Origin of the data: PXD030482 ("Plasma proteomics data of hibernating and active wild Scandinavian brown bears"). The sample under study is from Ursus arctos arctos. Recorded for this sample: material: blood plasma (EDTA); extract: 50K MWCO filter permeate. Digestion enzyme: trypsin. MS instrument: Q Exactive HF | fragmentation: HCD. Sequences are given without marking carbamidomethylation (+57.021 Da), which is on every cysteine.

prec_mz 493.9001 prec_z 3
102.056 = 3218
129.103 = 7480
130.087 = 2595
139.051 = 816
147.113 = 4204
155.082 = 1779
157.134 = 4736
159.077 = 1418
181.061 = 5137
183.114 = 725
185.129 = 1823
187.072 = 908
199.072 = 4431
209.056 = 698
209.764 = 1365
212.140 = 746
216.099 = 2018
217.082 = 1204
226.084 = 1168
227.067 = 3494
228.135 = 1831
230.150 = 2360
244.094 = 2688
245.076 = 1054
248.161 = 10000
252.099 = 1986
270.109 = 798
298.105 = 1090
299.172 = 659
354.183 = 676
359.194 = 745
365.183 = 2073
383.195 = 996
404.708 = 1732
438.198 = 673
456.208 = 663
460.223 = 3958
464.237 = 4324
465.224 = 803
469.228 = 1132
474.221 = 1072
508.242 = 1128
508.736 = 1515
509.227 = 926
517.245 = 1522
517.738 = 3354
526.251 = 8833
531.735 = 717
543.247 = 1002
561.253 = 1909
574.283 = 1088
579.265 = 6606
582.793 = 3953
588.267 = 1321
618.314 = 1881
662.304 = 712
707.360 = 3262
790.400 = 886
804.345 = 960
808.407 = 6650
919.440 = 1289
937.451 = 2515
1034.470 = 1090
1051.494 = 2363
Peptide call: EDALNETKDSETK
ID confidence: 99%
Mods: none | Molecular formula: C59H98N16O28 | Calculated monoisotopic mass: 1478.6736 Da | Matched intensity: 80% | Bond coverage: 10 of 12 | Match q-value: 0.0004 | Order not shown by the fragments: E1-D2, S10-E11
Fragment assignments:
y1 147.113
y2 248.161
y4 464.237
y5 579.265
y6 707.360
y6²⁺ 354.183
y7 808.407
y7²⁺ 404.708
y8 937.451
y8²⁺ 469.228
y9 1051.494
y9²⁺ 526.251
y10²⁺ 582.793
y11²⁺ 618.314
b2 245.076
b5 543.247
b9²⁺ 508.736
y1-H2O 129.103
y1-NH3 130.087
y2-H2O 230.150
y3-H2O 359.194
y5-H2O 561.253
y7-H2O 790.400
y8-H2O 919.440
y8-H2O²⁺ 460.223
y9-NH3 1034.470
y9-H2O²⁺ 517.245
y9-NH3²⁺ 517.738
y10-NH3²⁺ 574.283
b2-H2O 227.067
b3-H2O 298.105
a1 102.056
a2 217.082
int AL-CO 157.134
int DA-CO 159.077
int AL 185.129
int DA 187.072
int NE-CO 216.099
int NE-H2O 226.084
int LN 228.135
int NE 244.094
int ALN 299.172
int ETKD 474.221